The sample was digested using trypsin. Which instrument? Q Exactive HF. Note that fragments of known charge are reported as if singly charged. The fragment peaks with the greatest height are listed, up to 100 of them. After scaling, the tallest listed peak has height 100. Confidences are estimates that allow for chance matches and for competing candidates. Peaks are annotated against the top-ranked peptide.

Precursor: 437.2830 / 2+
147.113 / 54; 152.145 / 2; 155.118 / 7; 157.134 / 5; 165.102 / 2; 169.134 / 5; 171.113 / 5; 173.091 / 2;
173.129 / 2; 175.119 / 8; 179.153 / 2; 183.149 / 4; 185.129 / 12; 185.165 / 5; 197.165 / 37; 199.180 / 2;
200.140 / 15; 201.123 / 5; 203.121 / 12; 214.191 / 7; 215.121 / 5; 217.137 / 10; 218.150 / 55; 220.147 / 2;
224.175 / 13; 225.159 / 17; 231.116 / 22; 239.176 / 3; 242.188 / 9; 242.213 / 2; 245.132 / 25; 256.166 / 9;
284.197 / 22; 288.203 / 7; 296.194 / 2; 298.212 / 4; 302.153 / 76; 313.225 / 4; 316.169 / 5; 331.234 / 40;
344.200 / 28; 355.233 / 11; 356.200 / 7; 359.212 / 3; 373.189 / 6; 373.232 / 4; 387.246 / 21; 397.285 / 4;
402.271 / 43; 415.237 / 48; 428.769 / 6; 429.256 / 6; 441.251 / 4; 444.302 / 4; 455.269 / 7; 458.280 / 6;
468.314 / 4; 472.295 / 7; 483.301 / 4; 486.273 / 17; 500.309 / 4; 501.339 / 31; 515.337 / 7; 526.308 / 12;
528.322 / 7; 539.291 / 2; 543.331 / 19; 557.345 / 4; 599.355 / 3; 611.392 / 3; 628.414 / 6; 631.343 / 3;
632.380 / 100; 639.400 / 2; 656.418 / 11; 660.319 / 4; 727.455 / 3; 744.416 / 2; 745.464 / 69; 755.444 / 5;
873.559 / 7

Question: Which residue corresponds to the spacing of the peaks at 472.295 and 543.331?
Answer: Between the peaks lies a gap of 71.036, matching alanine (A), for which the residue mass is 71.037.

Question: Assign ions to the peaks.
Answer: 147.113 [y1], 218.150 [y2], 331.234 [y3], 402.271 [y4], 501.339 [y5], 632.380 [y6], 745.464 [y7], 242.188 [b2], 472.295 [b4], 543.331 [b5], 656.418 [b6], 727.455 [b7], 200.140 [y2-H2O], 201.123 [y2-NH3], 313.225 [y3-H2O], 224.175 [b2-H2O], 225.159 [b2-NH3], 356.200 [b3-NH3], 455.269 [b4-NH3], 526.308 [b5-NH3], 214.191 [a2], 444.302 [a4], 515.337 [a5], 428.769 [precursor-NH3 2+], 873.559 [precursor], 157.134 [int AL-CO], 171.113 [int VA], 185.129 [int AL], 203.121 [int MV-CO], 217.137 [int LM-CO], 231.116 [int MV], 245.132 [int LM], 256.166 [int ALA], 284.197 [int VAL], 302.153 [int MVA], 344.200 [int LMV], 355.233 [int VALA], 415.237 [int LMVA]

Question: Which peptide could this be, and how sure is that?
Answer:
- KLMVALAK (confident)

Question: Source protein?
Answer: Annexin A2 (ANXA2, P07355), residues 169 to 176 (shared; other genes: 1).

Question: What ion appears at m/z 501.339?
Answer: The m/z 501.339 peak is y5, meaning the last 5 residues (VALAK), charge 1+.

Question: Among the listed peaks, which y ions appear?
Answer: y1, y2, y3, y4, y5, y6 and y7.

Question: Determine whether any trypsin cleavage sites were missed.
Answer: 1; cleavage was missed after K1.